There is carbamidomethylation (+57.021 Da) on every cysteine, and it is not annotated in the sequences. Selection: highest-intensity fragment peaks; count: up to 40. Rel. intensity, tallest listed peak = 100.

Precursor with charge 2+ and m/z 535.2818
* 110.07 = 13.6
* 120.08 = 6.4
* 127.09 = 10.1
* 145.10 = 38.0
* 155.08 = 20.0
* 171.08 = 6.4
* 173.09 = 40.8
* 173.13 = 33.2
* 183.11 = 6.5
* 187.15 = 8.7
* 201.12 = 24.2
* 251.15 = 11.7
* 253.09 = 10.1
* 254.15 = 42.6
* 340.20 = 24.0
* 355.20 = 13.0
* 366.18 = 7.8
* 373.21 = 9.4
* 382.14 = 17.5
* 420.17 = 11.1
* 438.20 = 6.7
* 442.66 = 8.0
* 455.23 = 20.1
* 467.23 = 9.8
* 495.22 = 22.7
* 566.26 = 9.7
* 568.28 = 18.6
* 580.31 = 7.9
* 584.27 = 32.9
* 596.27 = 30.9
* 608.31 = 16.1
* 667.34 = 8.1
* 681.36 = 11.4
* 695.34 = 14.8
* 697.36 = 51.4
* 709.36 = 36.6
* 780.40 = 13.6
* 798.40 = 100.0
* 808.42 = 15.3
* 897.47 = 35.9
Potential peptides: {"ATVTLEDHLA": "99%"}
Modified residues: none; Calculated mass: 1068.5451 Da; Share of listed intensity explained: 71%; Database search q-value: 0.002; Protein match: Platelet-derived growth factor subunit B (PDGFB, P01127); Measured neutral mass: 1068.549 Da; Peptide ends: one end was not made by the enzyme; Order not fixed by the main ion series: A1-T2, H8-A10
Interpreted peaks: 798.40 -> y7 | 697.36 -> y6 | 254.15 -> b3-H2O | 173.09 -> b2 | 145.10 -> a2 | 897.47 -> y8 | 173.13 -> internal-TV-CO | 584.27 -> y5 | 201.12 -> internal-TV | 340.20 -> y3 | 495.22 -> internal-LEDH | 455.23 -> y4 | 155.08 -> b2-H2O | 382.14 -> internal-EDH | 110.07 -> imm H | 355.20 -> b4-H2O | 251.15 -> internal-HL | 253.09 -> internal-DH | 566.26 -> y5-H2O | 373.21 -> b4 | 366.18 -> internal-DHL | 183.11 -> internal-TV-H2O

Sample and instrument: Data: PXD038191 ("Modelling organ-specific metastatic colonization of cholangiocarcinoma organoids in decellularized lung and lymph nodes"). Sample origin: Homo sapiens. Recorded for this sample: material: decellularized lung tissue. The proteins were cleaved with trypsin. Acquisition details: instrument Orbitrap Fusion Lumos, fragmentation HCD.